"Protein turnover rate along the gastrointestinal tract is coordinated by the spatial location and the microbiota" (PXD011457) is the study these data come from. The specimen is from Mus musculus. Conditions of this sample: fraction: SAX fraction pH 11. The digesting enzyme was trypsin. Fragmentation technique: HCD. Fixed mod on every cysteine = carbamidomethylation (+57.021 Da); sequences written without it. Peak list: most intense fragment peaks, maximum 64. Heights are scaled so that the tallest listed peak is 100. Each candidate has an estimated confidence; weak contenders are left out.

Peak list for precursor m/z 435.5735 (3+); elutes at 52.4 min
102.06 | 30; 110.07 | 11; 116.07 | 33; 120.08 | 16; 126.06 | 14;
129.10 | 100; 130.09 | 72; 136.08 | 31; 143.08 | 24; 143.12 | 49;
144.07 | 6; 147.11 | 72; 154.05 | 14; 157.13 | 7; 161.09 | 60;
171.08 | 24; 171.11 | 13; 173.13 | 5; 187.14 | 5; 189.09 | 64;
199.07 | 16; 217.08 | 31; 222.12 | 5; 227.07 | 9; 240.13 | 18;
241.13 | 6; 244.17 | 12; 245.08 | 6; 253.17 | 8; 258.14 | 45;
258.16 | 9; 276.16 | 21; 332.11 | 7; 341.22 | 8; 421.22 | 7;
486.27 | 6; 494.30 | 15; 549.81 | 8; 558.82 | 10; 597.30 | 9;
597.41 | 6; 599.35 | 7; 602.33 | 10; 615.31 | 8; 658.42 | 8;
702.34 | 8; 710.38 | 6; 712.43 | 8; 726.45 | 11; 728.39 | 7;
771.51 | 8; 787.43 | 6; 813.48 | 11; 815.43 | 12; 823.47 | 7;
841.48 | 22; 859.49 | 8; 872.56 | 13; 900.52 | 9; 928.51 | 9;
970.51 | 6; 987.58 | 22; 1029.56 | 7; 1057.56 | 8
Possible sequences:
1. TSEDTIRLIEK (99%)
Modified residues: none
Calculated mass: 1303.6983 Da
Mass error: +0.2 ppm
Explained intensity: 59%
From protein: Ribosome-recycling factor, mitochondrial (Mrrf, Q9D6S7)
Location: 226-236
Protein's organism: Mus musculus
Annotated peaks:
102.06	E immonium
129.10	y(1)-18
130.09	y(1)-17
147.11	y(1)
161.09	a(2)
171.08	b(2)-18
189.09	b(2)
199.07	SE-18 internal
217.08	SE internal
227.07	ED-18 internal
245.08	ED internal
258.14	y(2)-18
276.16	y(2)
332.11	SED internal
486.27	DTIR internal
494.30	y(8)^2
549.81	y(9)-18^2
558.82	y(9)^2
602.33	y(10)^2
658.42	y(5)
771.51	y(6)
872.56	y(7)
987.58	y(8)
1029.56	b(9)